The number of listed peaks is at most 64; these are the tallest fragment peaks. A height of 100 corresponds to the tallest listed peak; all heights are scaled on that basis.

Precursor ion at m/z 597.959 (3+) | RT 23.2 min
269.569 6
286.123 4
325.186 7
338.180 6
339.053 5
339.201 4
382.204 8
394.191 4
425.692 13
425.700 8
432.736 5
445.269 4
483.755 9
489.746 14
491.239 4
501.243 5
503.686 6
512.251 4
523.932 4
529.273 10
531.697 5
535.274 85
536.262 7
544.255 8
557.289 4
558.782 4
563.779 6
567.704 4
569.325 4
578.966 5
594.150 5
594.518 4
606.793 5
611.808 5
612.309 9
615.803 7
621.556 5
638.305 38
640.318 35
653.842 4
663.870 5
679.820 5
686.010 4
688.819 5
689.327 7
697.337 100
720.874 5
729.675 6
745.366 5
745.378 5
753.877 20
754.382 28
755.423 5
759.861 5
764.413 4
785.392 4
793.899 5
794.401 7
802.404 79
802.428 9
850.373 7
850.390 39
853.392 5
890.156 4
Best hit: GMPINGPFKPDHYRY
Confidence: 99%
Molecular formula: C83H118N22O21S
Cleavages seen: 10 of 14
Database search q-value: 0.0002
Annotated peaks:
  338.180 y2 +RY
  501.243 y3 +Y
  638.305 y4 +H
  850.390 y6 +PD
  425.692 y6++
  489.746 y7++ +K
  611.808 y9++ +PF
  640.318 y10++ +G
  697.337 y11++ +N
  753.877 y12++ +I
  802.404 y13++ +P
  535.274 y13+++
  286.123 b3 +GMP
  688.819 y11-NH3++
  745.366 y12-NH3++
  793.899 y13-NH3++
  325.186 PIN internal
  754.382 y12++ M+1
  794.401 y13-NH3++ M+1

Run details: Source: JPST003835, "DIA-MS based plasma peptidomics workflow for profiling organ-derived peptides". The sample comes from Mus musculus. Conditions of this sample: material: pancreas; extract: endogenous peptide extract. Undigested sample; no protease applied. What were the spectra measured on? timsTOF HT.